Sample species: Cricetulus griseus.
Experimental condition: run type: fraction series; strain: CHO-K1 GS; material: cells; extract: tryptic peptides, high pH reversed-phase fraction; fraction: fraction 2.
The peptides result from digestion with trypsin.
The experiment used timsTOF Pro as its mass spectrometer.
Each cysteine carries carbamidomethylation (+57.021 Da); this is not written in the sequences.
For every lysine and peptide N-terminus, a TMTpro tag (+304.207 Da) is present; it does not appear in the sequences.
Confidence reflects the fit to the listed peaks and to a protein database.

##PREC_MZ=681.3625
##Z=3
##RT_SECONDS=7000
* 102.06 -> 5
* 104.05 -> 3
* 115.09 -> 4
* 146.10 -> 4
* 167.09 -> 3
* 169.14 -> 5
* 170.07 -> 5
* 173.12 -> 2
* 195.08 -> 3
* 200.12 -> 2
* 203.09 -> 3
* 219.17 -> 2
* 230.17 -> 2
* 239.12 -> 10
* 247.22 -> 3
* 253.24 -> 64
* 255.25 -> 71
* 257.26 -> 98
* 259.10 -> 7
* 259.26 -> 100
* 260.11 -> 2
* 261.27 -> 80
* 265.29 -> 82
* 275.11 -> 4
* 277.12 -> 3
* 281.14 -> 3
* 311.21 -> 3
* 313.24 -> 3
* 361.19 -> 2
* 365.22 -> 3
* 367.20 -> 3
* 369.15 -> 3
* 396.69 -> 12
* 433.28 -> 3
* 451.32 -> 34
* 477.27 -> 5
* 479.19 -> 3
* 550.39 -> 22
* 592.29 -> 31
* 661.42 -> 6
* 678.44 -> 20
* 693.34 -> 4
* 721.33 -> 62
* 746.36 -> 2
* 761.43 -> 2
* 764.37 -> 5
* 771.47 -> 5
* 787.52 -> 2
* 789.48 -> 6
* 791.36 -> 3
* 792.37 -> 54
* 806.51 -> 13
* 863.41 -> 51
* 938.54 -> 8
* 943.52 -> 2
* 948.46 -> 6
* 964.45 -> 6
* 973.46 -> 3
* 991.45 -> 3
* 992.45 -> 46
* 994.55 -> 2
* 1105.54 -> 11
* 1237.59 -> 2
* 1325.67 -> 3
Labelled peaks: 721.33 (b4); 792.37 (b5); 863.41 (b6); 992.45 (b7); 451.32 (y1); 592.29 (b3); 550.39 (y2); 678.44 (y3); 806.51 (y4); 1105.54 (b8); 661.42 (y3-NH3); 964.45 (a7); 789.48 (y4-NH3); 102.06 (immonium E); 764.37 (a5); 477.27 (b2); 693.34 (a4); 104.05 (immonium M)
Sequence: GDDEAAELMQQVK (0.99)
Mods: only the fixed ones; Elemental formula: C74[13C]14H146N18[15N]4O30S; Mass error: +0.5 ppm; Matched intensity: 38%; Cleavages seen: 11 of 12; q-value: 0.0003; Cleavage: one end was not made by the enzyme; Order not fixed by the main ion series: G1-D2